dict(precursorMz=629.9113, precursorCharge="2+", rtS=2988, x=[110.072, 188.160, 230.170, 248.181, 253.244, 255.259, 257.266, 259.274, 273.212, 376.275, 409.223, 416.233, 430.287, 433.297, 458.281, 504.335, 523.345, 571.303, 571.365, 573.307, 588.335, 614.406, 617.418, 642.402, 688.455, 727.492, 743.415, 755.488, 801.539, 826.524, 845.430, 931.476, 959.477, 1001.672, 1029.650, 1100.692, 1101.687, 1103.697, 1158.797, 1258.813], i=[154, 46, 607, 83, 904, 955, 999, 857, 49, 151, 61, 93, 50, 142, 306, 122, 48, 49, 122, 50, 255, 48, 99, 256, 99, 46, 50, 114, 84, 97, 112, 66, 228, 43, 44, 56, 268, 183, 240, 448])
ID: [+229.1629]-K[+100.0160]LALAGK[+229.1629]
Probability correct: 90%
Molecular formula: C52[13C]8H105N11[15N]2O15
Protein: p54 protein (p54, O49927)
Residues: 426-432
Identified fragments:
ion	m/z
cleaved tag	230.170
y_1	376.275
a_1	430.287
y_2	433.297
b_1	458.281
y_3	504.335
b_2	571.365
a_3	614.406
y_4	617.418
b_3	642.402
y_5	688.455
a_4	727.492
b_4	755.488
y_6	801.539
b_5	826.524
p	1258.813

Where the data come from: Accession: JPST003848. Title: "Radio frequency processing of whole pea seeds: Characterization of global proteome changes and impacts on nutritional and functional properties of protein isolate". Sample organism: Lathyrus oleraceus subsp. oleraceus. Sample conditions: material: seed protein isolate. Proteolysis was carried out with trypsin. MS/MS acquired on Q Exactive.